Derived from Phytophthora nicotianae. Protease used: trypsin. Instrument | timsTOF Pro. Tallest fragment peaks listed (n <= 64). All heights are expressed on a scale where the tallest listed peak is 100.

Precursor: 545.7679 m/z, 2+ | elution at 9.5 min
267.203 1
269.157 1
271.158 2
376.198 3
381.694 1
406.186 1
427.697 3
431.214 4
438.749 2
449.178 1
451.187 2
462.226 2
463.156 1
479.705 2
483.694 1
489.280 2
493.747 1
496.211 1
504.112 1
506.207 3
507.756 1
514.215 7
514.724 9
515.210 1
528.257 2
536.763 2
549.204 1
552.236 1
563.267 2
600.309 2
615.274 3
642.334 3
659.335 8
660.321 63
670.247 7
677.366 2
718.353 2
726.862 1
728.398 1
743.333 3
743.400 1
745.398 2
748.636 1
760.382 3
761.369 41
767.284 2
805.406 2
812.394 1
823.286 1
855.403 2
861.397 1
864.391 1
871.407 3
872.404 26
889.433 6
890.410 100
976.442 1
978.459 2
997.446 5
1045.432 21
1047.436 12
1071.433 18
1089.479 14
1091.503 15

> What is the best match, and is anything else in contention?
SIETPTGEQ(deam)K (confidence 0.95)

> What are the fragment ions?
b4 at 431.21 | int(PTGEQ(deam)) at 514.22 | prec-H2O++ at 536.76 | y5 at 563.27 | y6 at 660.32 | y7 at 761.37 | y8-H2O at 872.40 | y8 at 890.41

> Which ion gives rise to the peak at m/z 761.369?
That's y7 at m/z 761.369, in other words the last 7 residues (TPTGEQK), charge 1+.

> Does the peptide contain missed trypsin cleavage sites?
No missed sites.